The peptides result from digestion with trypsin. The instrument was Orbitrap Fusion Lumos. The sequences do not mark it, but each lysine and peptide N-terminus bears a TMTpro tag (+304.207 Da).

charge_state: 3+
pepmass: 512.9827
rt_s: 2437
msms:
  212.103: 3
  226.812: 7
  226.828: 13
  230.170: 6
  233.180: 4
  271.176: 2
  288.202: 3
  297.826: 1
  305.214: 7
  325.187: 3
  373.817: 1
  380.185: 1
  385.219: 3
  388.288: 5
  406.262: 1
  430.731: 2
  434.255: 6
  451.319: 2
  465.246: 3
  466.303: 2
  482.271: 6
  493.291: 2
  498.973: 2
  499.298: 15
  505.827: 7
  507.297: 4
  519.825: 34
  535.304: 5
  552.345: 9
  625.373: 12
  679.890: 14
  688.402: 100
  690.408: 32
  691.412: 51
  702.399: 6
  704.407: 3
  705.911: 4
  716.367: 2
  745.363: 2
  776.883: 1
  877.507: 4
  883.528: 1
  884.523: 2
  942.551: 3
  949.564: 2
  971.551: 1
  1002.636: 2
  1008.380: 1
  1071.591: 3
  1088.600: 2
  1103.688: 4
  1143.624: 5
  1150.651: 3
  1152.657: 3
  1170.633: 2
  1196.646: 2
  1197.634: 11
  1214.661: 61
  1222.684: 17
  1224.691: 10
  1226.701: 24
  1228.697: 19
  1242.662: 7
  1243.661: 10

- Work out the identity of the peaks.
  519.825 b4²⁺, 499.298 y4, 625.373 b6²⁺, 552.345 y7²⁺, 305.214 whole tag, 434.255 b1, 482.271 y4-NH3, 535.304 b2, 1103.688 y7, 288.202 y2, 385.219 y3-NH3, 466.303 y5²⁺, 1002.636 y6, 271.176 y2-NH3, 406.262 a1

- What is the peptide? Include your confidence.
  1. ETAKPNLR [0.99]

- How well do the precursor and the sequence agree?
  Since the calculated m/z is 512.9833, the error works out to -1.2 ppm.

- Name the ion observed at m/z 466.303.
  Identity of m/z 466.303: y5²⁺ - the last 5 residues (KPNLR), charge 2+.